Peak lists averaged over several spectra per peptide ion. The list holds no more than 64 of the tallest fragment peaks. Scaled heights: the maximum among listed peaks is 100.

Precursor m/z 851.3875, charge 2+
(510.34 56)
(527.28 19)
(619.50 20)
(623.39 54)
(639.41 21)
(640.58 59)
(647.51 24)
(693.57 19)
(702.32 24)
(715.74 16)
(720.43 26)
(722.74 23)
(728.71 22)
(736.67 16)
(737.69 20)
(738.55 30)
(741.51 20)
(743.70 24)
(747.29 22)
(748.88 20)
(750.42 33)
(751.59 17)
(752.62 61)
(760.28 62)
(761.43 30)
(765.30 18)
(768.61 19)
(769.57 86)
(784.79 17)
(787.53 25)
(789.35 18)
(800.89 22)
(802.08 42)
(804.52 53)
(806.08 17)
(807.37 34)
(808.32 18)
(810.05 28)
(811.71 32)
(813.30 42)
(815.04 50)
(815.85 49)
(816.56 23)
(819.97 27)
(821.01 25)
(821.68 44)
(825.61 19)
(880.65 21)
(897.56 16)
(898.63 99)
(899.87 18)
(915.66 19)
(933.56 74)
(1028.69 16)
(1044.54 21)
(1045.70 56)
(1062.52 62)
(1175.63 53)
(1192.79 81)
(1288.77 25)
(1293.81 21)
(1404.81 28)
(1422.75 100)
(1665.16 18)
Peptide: LNGELLEEFM(+15.99)TENF (prob. 0.99)
Chemical formula: C75H112N16O27S; Calculated monoisotopic mass: 1700.7604 Da; Intensity explained: 44%; Bonds covered: 9 of 13; Species: Arabidopsis thaliana
Peak assignments:
(510.34 56) "y4+"
(527.28 19) "none"
(619.50 20) "none"
(623.39 54) "none"
(639.41 21) "y5-H2O+"
(640.58 59) "b6+"
(647.51 24) "none"
(693.57 19) "none"
(702.32 24) "none"
(715.74 16) "none"
(720.43 26) "none"
(722.74 23) "none"
(728.71 22) "none"
(736.67 16) "none"
(737.69 20) "none"
(738.55 30) "none"
(741.51 20) "none"
(743.70 24) "none"
(747.29 22) "none"
(748.88 20) "none"
(750.42 33) "none"
(751.59 17) "none"
(752.62 61) "none"
(760.28 62) "none"
(761.43 30) "none"
(765.30 18) "none"
(768.61 19) "none"
(769.57 86) "b7+"
(784.79 17) "none"
(787.53 25) "y6-NH3+"
(789.35 18) "none"
(800.89 22) "none"
(802.08 42) "none"
(804.52 53) "y6+"
(806.08 17) "none"
(807.37 34) "none"
(808.32 18) "none"
(810.05 28) "none"
(811.71 32) "none"
(813.30 42) "none"
(815.04 50) "none"
(815.85 49) "none"
(816.56 23) "none"
(819.97 27) "none"
(821.01 25) "none"
(821.68 44) "none"
(825.61 19) "none"
(880.65 21) "b8-H2O+"
(897.56 16) "none"
(898.63 99) "b8+"
(899.87 18) "none"
(915.66 19) "none"
(933.56 74) "y7+"
(1028.69 16) "b9-NH3+"
(1044.54 21) "y8-H2O+"
(1045.70 56) "b9+"
(1062.52 62) "y8+"
(1175.63 53) "y9+"
(1192.79 81) "b10+"
(1288.77 25) "y10+"
(1293.81 21) "b11+"
(1404.81 28) "b12-H2O+"
(1422.75 100) "b12+"
(1665.16 18) "none"

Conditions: Sample: Arabidopsis thaliana. Precursors were fragmented using CID. Fragment m/z values are accurate only to about 0.5.